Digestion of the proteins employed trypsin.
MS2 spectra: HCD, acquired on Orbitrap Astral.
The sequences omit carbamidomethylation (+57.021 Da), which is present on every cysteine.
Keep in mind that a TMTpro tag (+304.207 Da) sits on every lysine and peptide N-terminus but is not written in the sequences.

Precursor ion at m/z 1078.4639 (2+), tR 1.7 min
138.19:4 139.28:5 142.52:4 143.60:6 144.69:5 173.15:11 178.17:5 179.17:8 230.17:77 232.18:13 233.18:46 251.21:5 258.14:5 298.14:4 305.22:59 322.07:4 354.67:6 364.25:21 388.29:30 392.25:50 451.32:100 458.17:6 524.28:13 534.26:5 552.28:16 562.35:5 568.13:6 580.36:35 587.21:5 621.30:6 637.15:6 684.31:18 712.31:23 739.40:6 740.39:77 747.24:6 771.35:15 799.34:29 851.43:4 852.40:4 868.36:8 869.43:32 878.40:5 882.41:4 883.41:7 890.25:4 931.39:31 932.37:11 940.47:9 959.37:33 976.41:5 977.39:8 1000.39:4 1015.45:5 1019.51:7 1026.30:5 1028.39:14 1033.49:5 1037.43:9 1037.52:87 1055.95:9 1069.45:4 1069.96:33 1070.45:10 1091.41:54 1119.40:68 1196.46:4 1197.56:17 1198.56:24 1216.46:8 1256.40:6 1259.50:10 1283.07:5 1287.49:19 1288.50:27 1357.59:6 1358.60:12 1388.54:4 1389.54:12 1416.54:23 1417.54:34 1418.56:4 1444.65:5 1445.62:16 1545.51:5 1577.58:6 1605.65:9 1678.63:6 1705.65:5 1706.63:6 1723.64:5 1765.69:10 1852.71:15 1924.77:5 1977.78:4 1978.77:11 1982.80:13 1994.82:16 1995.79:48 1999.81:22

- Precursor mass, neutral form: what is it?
  2154.913 Da, where the mass equals 2 times (m/z − 1.00728).

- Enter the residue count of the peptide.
  12 residues in total.

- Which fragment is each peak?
  451.32 → y1
580.36 → y2
740.39 → y3
869.43 → y4
940.47 → y5
1037.52 → y6
1197.56 → y7
1357.59 → y8
392.25 → b1
552.28 → b2
712.31 → b3
799.34 → b4
959.37 → b5
1119.40 → b6
1216.46 → b7
1287.49 → b8
1416.54 → b9
562.35 → y2-H2O
851.43 → y4-H2O
1019.51 → y6-H2O
534.26 → b2-H2O
364.25 → a1
524.28 → a2
684.31 → a3
771.35 → a4
1091.41 → a6
1259.50 → a8
1388.54 → a9
1069.45 → p-H2O(2+)
298.14 → internal-PAE
458.17 → internal-CPAE
568.13 → internal-CCSC
587.21 → internal-PAECE
305.22 → intact tag
1198.56 → y7 isotope
1288.50 → b8 isotope
1417.54 → b9 isotope

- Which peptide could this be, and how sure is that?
  SCCSCCPAECEK (almost certain, 99%)

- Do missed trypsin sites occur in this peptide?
  There are none.

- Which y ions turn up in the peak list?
  y1, y2, y3, y4, y5, y6, y7 and y8.